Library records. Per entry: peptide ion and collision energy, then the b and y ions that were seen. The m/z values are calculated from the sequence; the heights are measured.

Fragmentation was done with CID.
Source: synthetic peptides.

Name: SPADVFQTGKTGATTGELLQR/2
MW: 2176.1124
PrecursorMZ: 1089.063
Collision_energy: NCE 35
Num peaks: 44
371.156 6 b4
416.262 4 y3
470.225 13 b5
529.346 12 y4
573.809 4 y11^2
617.293 12 b6
658.388 8 y5
666.367 4 y13^2
681.338 4 b14^2
715.410 12 y6
716.891 2 y14^2
745.352 17 b7
780.921 12 y15^2
816.457 25 y7
824.894 8 b17^2
846.399 15 b8
854.455 21 y16^2
881.436 2 b18^2
903.989 79 y17^2
917.505 33 y8
937.978 2 b19^2
961.503 37 y18^2
988.542 27 y9
997.021 33 y19^2
1002.008 6 b20^2
1031.516 23 b10
1045.564 100 y10
1132.563 13 b11
1146.611 98 y11
1189.585 12 b12
1260.622 12 b13
1274.706 38 y12
1331.728 96 y13
1361.670 35 b14
1432.775 85 y14
1462.717 8 b15
1560.834 35 y15
1648.781 12 b17
1707.902 37 y16
1761.865 6 b18
1806.971 6 y17
1874.949 8 b19
1921.998 6 y18
1993.035 2 y19

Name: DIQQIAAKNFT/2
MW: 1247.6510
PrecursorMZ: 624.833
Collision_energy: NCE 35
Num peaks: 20
229.118 1 b2
267.134 4 y2
357.177 2 b3
381.177 2 y3
434.748 1 b8^2
485.235 6 b4
491.769 18 b9^2
509.272 12 y4
510.777 7 y9^2
565.304 100 b10^2
580.309 10 y5
598.320 16 b5
651.346 16 y6
669.357 10 b6
740.394 17 b7
764.430 4 y7
868.489 8 b8
892.489 2 y8
982.532 18 b9
1129.600 3 b10

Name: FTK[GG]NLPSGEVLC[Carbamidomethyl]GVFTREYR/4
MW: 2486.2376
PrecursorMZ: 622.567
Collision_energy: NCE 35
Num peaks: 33
249.123 3 b2
338.182 7 y2
359.698 7 b5^2
408.224 4 b6^2
436.225 3 y6^2
451.740 3 b7^2
467.225 7 y3
480.251 1 b8^2
485.759 1 y7^2
491.261 2 b3
510.257 1 y12^3
514.270 10 y8^2
529.265 3 y13^3
544.772 7 b9^2
558.275 1 y14^3
590.626 100 y15^3
594.285 29 y9^2
605.304 7 b4
650.827 41 y10^2
674.347 1 b17^3
700.361 40 y11^2
717.362 2 b18^3
718.388 33 b5
730.864 2 b12^2
747.048 16 y18^3
759.375 2 b13^2
764.882 13 y12^2
780.730 2 y19^3
793.393 17 y13^2
836.909 14 y14^2
885.436 10 y15^2
902.473 1 b7
1088.537 1 b9

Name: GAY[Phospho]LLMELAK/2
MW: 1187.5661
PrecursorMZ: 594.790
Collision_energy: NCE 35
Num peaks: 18
218.150 24 y2
296.162 5 y5^2
331.234 42 y3
372.096 91 b3
409.246 2 y7^2
460.277 88 y4
485.180 85 b4
530.761 22 y8^2
566.280 19 y9^2
591.317 9 y5
598.264 1 b5
704.401 100 y6
729.304 40 b6
817.485 55 y7
858.347 28 b7
971.431 45 b8
1042.468 64 b9
1060.515 52 y8

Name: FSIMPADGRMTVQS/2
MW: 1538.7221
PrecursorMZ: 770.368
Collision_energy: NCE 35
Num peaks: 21
234.108 1 y2
333.177 2 y3
348.192 14 b3
434.225 1 y4
479.232 13 b4
531.256 15 y10^2
576.285 3 b5
596.776 16 y11^2
647.322 6 b6
653.318 6 y12^2
717.847 20 b13^2
721.366 1 y6
778.388 7 y7
893.415 4 y8
964.452 3 y9
975.472 2 b9
1061.504 100 y10
1106.512 3 b10
1192.545 8 y11
1207.560 5 b11
1306.628 16 b12

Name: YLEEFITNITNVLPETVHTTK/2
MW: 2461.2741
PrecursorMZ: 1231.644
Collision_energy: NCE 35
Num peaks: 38
486.267 8 y4
535.240 2 b4
585.336 3 y5
619.841 5 y11^2
682.308 6 b5
686.383 5 y6
726.906 2 y13^2
783.928 4 y14^2
795.392 6 b6
815.426 2 y7
834.452 3 y15^2
890.994 4 y16^2
896.440 6 b7
912.479 100 y8
964.528 7 y17^2
1010.483 9 b8
1025.563 62 y9
1029.049 3 y18^2
1057.544 4 b18^2
1093.571 5 y19^2
1108.068 6 b19^2
1123.567 21 b9
1124.631 23 y10
1150.113 6 y20^2
1158.592 5 b20^2
1238.674 2 y11
1338.658 5 b11
1339.722 53 y12
1437.726 26 b12
1452.806 13 y13
1550.810 23 b13
1566.849 15 y14
1647.863 1 b14
1667.896 29 y15
1776.905 2 b15
1780.980 5 y16
1928.049 4 y17
1977.021 2 b17

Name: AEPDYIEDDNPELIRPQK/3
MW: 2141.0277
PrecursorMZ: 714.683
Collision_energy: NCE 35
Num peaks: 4
727.368 10 y12^2
783.910 10 y13^2
865.441 5 y14^2
971.481 100 y16^2

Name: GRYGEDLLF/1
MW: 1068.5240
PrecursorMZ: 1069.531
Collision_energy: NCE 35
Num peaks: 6
434.215 3 b4
563.257 12 b5
678.284 100 b6
791.368 10 b7
904.452 19 b8
1012.510 1 y8

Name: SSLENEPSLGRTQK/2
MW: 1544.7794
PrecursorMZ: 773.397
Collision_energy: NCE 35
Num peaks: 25
288.155 1 b3
376.219 3 y3
417.198 3 b4
443.759 5 y8^2
531.241 2 b5
532.320 4 y4
565.302 13 y10^2
589.342 18 y5
629.823 7 y11^2
660.284 16 b6
686.365 9 y12^2
700.344 6 b13^2
702.426 5 y6
729.881 4 y13^2
757.336 3 b7
789.458 4 y7
844.368 1 b8
886.510 100 y8
957.452 3 b9
1015.553 13 y9
1129.596 13 y10
1170.575 5 b11
1258.639 3 y11
1271.623 3 b12
1399.681 5 b13

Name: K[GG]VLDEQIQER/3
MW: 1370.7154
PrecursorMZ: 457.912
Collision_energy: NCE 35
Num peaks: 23
175.119 5 y1
216.614 6 y3^2
228.152 1 b3^2
273.156 19 y4^2
285.666 3 b4^2
304.162 17 y2
337.185 12 y5^2
342.214 13 b2
350.187 10 b5^2
401.706 5 y6^2
414.217 73 b6^2
432.220 100 y3
470.759 44 b7^2
515.762 7 y8^2
534.788 12 b8^2
545.304 53 y4
565.296 3 y9^2
570.325 10 b4
599.309 10 b9^2
673.363 4 y5
699.367 12 b5
827.426 27 b6
940.510 3 b7

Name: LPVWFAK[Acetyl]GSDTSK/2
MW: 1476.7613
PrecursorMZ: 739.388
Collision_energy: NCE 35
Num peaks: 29
211.144 2 b2
234.145 3 y2
310.213 10 b3
335.193 10 y3
382.693 12 y7^2
450.219 8 y4
491.746 2 y9^2
496.292 16 b4
537.251 8 y5
584.785 9 y10^2
594.273 57 y6
622.819 1 b11^2
634.320 6 y11^2
643.360 17 b5
666.335 1 b12^2
682.846 58 y12^2
714.397 12 b6
764.378 32 y7
835.416 65 y8
884.503 24 b7
941.524 5 b8
982.484 100 y9
1028.556 3 b9
1143.583 15 b10
1168.563 87 y10
1244.631 3 b11
1267.632 25 y11
1331.663 2 b12
1364.684 3 y12

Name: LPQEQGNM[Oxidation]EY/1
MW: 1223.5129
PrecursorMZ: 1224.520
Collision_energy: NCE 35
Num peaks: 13
458.159 6 y3
468.245 7 b4
572.202 3 y4
596.304 49 b5
629.224 4 y5
653.325 16 b6
757.282 28 y6
767.368 40 b7
886.325 21 y7
914.404 20 b8
1014.383 26 y8
1043.446 100 b9
1111.436 55 y9